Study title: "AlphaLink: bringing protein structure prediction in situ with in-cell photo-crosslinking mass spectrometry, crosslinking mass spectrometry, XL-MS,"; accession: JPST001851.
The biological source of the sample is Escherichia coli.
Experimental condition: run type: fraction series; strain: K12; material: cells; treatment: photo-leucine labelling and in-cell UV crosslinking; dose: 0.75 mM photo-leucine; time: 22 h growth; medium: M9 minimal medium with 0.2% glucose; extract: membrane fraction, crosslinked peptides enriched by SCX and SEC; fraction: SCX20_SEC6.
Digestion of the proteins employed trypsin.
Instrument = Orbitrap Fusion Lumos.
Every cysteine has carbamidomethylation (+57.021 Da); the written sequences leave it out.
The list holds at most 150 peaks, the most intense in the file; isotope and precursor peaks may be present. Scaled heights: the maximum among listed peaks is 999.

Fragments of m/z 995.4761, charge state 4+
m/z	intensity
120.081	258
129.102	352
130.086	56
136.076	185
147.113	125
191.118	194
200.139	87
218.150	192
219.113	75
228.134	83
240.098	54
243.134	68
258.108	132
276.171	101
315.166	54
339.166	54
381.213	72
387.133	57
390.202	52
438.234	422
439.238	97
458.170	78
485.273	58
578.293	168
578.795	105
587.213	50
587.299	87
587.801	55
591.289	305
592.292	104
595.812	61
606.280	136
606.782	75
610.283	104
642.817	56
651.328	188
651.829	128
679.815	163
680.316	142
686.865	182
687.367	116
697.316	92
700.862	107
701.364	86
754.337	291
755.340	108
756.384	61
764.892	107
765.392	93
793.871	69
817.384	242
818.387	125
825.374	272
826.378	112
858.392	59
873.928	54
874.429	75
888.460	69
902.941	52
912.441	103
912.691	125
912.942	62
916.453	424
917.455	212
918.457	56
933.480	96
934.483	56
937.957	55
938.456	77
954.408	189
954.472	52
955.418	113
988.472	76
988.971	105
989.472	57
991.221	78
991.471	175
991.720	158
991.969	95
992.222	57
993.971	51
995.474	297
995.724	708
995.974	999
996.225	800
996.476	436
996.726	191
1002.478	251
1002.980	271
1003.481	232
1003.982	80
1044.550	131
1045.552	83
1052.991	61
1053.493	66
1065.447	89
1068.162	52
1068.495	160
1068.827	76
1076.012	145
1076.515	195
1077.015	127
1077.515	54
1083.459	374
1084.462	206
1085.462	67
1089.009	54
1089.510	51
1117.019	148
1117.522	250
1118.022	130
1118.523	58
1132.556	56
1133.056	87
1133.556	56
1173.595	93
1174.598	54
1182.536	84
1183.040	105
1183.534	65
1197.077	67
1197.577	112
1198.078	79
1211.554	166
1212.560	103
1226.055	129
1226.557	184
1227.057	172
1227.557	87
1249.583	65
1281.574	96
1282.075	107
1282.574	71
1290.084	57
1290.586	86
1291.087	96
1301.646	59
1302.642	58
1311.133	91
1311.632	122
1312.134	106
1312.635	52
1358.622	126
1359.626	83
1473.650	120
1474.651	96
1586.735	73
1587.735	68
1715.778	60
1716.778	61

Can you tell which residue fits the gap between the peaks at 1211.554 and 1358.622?
That is a gap of 147.068, so it matches phenylalanine (F) (residue mass 147.068).

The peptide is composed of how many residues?
It contains 36 residues.

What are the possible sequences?
AFDTRPEVKEQVQSMGAEFLELDFKEEAGSGDGYAK
P(correct): 99%
Other contenders: none

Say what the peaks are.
[(120.081, "Imm-F"), (129.102, "y1-H2O"), (130.086, "y1-NH3"), (136.076, "Imm-Y"), (147.113, "y1"), (191.118, "a2"), (200.139, "y2-H2O"), (218.150, "y2"), (219.113, "b2"), (228.134, "internal-QV"), (240.098, "internal-EQ-H2O"), (243.134, "internal-LE"), (258.108, "internal-EQ"), (276.171, "internal-FK"), (315.166, "internal-VQS"), (381.213, "y3"), (390.202, "internal-EFL"), (438.234, "y4"), (439.238, "y4 M+1"), (485.273, "internal-VKEQ"), (578.293, "b10-H2O 2+"), (578.795, "b10-H2O 2+ M+1"), (587.299, "b10 2+"), (587.801, "b10 2+ M+1"), (591.289, "b5"), (592.292, "b5 M+1"), (606.280, "y12 2+"), (606.782, "y12 2+ M+1"), (610.283, "y6"), (642.817, "b11-NH3 2+"), (651.328, "b11 2+"), (651.829, "b11 2+ M+1"), (679.815, "y13 2+"), (680.316, "y13 2+ M+1"), (697.316, "y7"), (700.862, "b12 2+"), (701.364, "b12 2+ M+1"), (754.337, "y8"), (755.340, "y8 M+1"), (756.384, "b13-NH3 2+"), (764.892, "b13 2+"), (765.392, "b13 2+ M+1"), (793.871, "y15 2+"), (817.384, "b7"), (818.387, "b7 M+1"), (825.374, "y9"), (826.378, "y9 M+1"), (858.392, "y16 2+"), (873.928, "b15 2+"), (874.429, "b23 3+"), (888.460, "a8"), (916.453, "b8"), (917.455, "b8 M+1"), (918.457, "b8 M+2"), (937.957, "b17 2+"), (938.456, "b17 2+ M+1"), (954.408, "y10"), (955.418, "y10 M+1"), (988.472, "y18 2+"), (988.971, "y18 2+ M+1"), (989.472, "y18 2+ M+2"), (991.221, "precursor-NH3 4+"), (991.471, "precursor-NH3 4+ M+1"), (991.720, "precursor-NH3 4+ M+2"), (991.969, "precursor-NH3 4+ M+3"), (995.474, "precursor 4+"), (995.724, "precursor 4+ M+1"), (995.974, "precursor 4+ M+2"), (996.225, "precursor 4+ M+3"), (1002.478, "b18 2+"), (1002.980, "b18 2+ M+1"), (1003.481, "b18 2+ M+2"), (1003.982, "b18 2+ M+3"), (1044.550, "b9"), (1045.552, "b9 M+1"), (1052.991, "y19 2+"), (1053.493, "y19 2+ M+1"), (1065.447, "y11-H2O"), (1076.012, "b19 2+"), (1076.515, "b19 2+ M+1"), (1077.015, "b19 2+ M+2"), (1077.515, "b19 2+ M+3"), (1083.459, "y11"), (1084.462, "y11 M+1"), (1085.462, "y11 M+2"), (1117.019, "y21 2+"), (1117.522, "y21 2+ M+1"), (1118.022, "y21 2+ M+2"), (1118.523, "y21 2+ M+3"), (1132.556, "b20 2+"), (1133.056, "b20 2+ M+1"), (1133.556, "b20 2+ M+2"), (1173.595, "b10"), (1174.598, "b10 M+1"), (1182.536, "y22 2+"), (1183.040, "y22 2+ M+1"), (1183.534, "y22 2+ M+2"), (1197.077, "b21 2+"), (1197.577, "b21 2+ M+1"), (1198.078, "b21 2+ M+2"), (1211.554, "y12"), (1212.560, "y12 M+1"), (1226.055, "y23 2+"), (1226.557, "y23 2+ M+1"), (1227.057, "y23 2+ M+2"), (1227.557, "y23 2+ M+3"), (1281.574, "y24-NH3 2+"), (1282.075, "y24-NH3 2+ M+1"), (1282.574, "y24-NH3 2+ M+2"), (1290.084, "y24 2+"), (1290.586, "y24 2+ M+1"), (1291.087, "y24 2+ M+2"), (1301.646, "b11"), (1302.642, "b11 M+1"), (1311.133, "b23 2+"), (1311.632, "b23 2+ M+1"), (1312.134, "b23 2+ M+2"), (1312.635, "b23 2+ M+3"), (1358.622, "y13"), (1359.626, "y13 M+1"), (1473.650, "y14"), (1474.651, "y14 M+1"), (1586.735, "y15"), (1587.735, "y15 M+1"), (1715.778, "y16"), (1716.778, "y16 M+1")]